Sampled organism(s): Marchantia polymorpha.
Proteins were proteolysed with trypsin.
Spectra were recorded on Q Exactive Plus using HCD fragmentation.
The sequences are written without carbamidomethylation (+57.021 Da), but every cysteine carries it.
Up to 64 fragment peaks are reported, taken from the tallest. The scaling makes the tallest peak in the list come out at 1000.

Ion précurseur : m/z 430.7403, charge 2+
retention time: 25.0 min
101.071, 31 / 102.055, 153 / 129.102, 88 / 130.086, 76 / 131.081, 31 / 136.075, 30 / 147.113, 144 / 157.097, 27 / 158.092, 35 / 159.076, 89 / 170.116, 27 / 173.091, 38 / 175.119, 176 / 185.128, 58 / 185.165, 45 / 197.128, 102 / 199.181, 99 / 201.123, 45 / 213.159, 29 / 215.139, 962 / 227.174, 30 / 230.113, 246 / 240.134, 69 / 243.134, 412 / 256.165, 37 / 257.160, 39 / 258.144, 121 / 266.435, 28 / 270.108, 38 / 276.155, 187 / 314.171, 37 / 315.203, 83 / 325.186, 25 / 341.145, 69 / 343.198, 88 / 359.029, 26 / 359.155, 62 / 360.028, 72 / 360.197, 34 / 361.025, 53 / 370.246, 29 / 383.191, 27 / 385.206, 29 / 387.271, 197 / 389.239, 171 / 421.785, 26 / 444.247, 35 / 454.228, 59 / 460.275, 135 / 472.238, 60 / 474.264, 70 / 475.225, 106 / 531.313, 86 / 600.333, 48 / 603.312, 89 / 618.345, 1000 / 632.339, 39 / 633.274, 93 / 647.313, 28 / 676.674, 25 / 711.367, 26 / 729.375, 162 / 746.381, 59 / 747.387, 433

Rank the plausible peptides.
* LESAALEK (confidence 99%)

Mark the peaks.
102.06 → E immonium
129.10 → y1-H2O
130.09 → y1-NH3
131.08 → internal-SA-CO
147.11 → y1
159.08 → internal-SA
185.13 → internal-AL
215.14 → a2
230.11 → internal-SAA
243.13 → b2
256.17 → internal-AAL
258.14 → y2-H2O
276.16 → y2
314.17 → internal-ALE
343.20 → internal-SAAL
359.16 → internal-ESAA
383.19 → b4-H2O
385.21 → internal-AALE
389.24 → y3
444.25 → a5
454.23 → b5-H2O
460.28 → y4
472.24 → b5
531.31 → y5
600.33 → y6-H2O
618.35 → y6
729.38 → y7-H2O
747.39 → y7

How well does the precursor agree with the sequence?
The calculated value is m/z 430.7398, and the resulting error is +1.1 ppm.

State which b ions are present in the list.
b2 and b5.

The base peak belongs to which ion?
m/z: 618.345 | Ion: y6 | Description: the last 6 residues (SAALEK), charge 1+